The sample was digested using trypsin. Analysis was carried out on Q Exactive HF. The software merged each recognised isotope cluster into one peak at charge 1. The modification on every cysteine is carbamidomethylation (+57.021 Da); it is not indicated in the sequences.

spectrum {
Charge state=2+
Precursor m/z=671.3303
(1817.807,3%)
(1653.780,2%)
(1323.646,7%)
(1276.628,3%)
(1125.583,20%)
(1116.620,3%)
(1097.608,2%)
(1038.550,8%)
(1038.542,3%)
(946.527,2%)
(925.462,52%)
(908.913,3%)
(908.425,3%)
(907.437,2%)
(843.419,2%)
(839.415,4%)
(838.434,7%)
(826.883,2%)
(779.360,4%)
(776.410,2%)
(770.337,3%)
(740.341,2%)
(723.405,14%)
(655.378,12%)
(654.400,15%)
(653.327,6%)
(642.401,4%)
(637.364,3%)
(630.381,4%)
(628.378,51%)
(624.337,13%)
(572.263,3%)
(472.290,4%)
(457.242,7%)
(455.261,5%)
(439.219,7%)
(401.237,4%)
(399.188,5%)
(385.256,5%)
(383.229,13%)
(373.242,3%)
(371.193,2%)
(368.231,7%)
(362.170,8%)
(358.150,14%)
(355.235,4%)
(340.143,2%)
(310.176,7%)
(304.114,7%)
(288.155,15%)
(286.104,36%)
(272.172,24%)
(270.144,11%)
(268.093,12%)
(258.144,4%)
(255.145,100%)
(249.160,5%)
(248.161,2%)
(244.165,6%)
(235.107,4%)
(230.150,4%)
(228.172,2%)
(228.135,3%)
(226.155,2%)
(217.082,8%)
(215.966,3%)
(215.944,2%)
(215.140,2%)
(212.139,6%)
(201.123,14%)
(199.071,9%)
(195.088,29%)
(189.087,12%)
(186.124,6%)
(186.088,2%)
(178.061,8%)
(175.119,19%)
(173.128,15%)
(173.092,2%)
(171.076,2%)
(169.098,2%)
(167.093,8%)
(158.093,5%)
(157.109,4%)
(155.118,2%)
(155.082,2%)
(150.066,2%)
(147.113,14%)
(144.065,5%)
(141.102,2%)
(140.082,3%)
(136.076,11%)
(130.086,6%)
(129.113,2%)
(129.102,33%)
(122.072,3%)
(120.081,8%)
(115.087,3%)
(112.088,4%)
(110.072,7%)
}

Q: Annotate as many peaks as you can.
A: 147.113 is y1, 439.219 is y3, 624.337 is y5, 723.405 is y6, 838.434 is y7, 925.462 is y8, 1038.550 is y9, 1125.583 is y10, 217.082 is b2, 304.114 is b3, 129.102 is y1-H2O, 130.086 is y1-NH3, 258.144 is y2-H2O, 199.071 is b2-H2O, 286.104 is b3-H2O, 399.188 is b4-H2O, 189.087 is a2, 270.144 is internal-SIS-H2O, 288.155 is internal-SIS, 136.076 is immonium Y

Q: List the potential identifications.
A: DTSISDVGKYEK
Probability: 0.99
Could also be: none

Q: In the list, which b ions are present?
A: b2 and b3.

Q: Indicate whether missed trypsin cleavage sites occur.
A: 1 (after K9).

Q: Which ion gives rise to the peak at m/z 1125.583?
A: The signal at m/z 1125.583 is annotated y10: the last 10 residues (SISDVGKYEK), charge 1+.